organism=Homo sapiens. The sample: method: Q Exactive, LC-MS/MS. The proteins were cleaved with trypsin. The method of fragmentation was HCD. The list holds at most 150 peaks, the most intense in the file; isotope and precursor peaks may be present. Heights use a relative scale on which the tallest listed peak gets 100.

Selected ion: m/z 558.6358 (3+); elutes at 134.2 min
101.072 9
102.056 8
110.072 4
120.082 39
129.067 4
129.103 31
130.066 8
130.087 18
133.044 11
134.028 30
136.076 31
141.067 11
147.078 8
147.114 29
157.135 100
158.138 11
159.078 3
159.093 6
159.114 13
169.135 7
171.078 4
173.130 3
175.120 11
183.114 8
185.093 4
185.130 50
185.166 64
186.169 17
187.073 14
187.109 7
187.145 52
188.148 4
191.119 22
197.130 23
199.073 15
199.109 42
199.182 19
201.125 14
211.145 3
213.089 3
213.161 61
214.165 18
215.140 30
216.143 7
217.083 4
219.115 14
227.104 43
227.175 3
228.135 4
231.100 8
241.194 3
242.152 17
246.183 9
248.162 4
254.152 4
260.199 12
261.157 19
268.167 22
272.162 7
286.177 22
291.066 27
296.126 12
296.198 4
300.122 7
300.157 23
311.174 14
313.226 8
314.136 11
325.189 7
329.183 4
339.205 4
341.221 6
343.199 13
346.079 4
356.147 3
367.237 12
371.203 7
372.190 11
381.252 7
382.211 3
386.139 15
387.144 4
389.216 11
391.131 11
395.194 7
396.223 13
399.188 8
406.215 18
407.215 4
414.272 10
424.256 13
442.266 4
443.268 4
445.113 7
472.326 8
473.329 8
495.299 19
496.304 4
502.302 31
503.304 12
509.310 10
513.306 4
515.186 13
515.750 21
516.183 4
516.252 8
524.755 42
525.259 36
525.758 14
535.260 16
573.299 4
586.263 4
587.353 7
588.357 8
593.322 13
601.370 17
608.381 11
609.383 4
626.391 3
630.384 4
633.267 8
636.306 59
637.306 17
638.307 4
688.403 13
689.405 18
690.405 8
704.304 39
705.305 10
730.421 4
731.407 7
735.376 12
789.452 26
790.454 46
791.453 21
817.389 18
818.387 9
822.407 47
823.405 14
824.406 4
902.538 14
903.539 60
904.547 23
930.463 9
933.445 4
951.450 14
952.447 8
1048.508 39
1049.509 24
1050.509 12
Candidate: AITIAGVPQ[+0.9840]SVTEC[+57.0215]VK [99%]
Precursor error: +8.9 ppm | Explained intensity: 37% | Bond coverage: 11 of 15 | Protein match: Poly(rC)-binding protein 1 (PCBP1, Q15365) | Protein positions: 145-160 | Species: Homo sapiens | Measured neutral mass: 1672.886 Da
Peak annotations: imm E 102.06 | y(1)-H2O+ 129.10 | y(1)-NH3+ 130.09 | imm C(cam) 133.04 | y(1)+ 147.11 | a(2)+ 157.14 | a(2)+ isotope 158.14 | b(2)+ 185.13 | int AGV 228.14 | int IAG 242.15 | y(2)+ 246.18 | int GVP 254.15 | b(3)-H2O+ 268.17 | b(3)+ 286.18 | int PQ[+0.9840]S-H2O 296.13 | int PQ[+0.9840]S 314.14 | int AGVP 325.19 | int IAGV 341.22 | int TIAG 343.20 | b(4)-H2O+ 381.25 | int TEC[+57.0215] 391.13 | y(3)+ 406.22 | y(3)+ isotope 407.22 | b(6)-H2O+ 509.31 | y(9)-H2O++ 515.75 | y(9)-H2O++ isotope 516.25 | y(9)++ 524.76 | y(9)++ isotope 525.26 | y(9)++ 2nd isotope 525.76 | y(4)+ 535.26 | b(7)-H2O+ 608.38 | b(7)-H2O+ isotope 609.38 | b(7)+ 626.39 | y(5)+ 636.31 | y(5)+ isotope 637.31 | y(5)+ 2nd isotope 638.31 | y(6)+ 735.38 | y(7)+ 822.41 | y(7)+ isotope 823.41 | y(7)+ 2nd isotope 824.41 | y(8)-H2O+ 933.45 | y(8)+ 951.45 | y(8)+ isotope 952.45 | y(9)+ 1048.51 | y(9)+ isotope 1049.51 | y(9)+ 2nd isotope 1050.51